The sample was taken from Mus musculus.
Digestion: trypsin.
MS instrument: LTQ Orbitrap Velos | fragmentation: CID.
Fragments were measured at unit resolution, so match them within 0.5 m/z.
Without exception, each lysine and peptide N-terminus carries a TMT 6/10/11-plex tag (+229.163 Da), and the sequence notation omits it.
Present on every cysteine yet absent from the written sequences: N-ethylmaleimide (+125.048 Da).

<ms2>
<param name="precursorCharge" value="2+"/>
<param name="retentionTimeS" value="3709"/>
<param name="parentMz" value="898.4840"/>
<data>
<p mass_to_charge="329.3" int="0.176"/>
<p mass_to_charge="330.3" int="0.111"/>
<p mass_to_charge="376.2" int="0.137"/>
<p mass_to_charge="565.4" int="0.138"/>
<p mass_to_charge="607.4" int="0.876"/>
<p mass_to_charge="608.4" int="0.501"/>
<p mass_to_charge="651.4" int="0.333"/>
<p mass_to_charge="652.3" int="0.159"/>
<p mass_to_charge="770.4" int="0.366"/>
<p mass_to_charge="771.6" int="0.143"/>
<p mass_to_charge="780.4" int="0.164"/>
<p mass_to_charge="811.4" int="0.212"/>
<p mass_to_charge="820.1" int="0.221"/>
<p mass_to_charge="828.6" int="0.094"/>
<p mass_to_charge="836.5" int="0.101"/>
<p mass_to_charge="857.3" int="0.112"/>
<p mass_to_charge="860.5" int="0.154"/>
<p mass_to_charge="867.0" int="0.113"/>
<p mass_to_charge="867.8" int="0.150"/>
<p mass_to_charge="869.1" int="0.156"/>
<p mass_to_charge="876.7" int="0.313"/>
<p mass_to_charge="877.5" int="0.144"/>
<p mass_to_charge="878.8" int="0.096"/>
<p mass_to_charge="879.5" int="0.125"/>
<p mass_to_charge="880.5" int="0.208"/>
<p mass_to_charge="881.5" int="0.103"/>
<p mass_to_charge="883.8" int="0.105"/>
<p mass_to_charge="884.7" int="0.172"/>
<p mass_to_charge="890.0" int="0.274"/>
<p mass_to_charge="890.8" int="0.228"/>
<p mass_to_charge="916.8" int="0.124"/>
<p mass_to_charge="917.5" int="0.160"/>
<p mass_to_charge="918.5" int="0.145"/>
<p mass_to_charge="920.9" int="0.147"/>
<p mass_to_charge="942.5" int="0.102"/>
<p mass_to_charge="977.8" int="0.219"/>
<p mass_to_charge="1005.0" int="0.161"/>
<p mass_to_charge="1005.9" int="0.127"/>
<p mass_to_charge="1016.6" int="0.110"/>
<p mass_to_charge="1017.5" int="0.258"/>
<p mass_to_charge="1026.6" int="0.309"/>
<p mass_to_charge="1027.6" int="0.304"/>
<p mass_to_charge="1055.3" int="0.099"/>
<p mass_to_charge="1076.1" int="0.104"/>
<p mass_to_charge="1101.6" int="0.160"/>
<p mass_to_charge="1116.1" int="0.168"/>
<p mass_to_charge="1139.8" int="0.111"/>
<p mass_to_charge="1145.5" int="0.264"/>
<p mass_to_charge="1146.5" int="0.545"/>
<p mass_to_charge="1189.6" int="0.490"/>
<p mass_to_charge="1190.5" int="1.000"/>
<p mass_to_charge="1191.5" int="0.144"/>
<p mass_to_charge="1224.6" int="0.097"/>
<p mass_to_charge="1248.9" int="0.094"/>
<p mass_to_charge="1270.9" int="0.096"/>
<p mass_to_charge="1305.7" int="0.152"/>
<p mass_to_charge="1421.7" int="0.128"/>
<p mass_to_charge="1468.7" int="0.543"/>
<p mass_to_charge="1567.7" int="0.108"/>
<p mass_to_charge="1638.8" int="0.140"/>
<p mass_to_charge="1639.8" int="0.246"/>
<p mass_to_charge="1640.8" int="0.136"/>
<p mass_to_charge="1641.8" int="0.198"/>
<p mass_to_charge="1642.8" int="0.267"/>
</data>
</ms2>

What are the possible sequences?
VYDYFVESTSK (confident, 99%)

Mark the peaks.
[(329.3, "b1"), (376.2, "y1"), (607.4, "b3"), (651.4, "y4"), (652.3, "y4 isotope"), (770.4, "b4"), (771.6, "b4 isotope"), (780.4, "y5"), (879.5, "y6"), (917.5, "b5"), (1016.6, "b6"), (1026.6, "y7"), (1145.5, "b7"), (1189.6, "y8"), (1305.7, "a9")]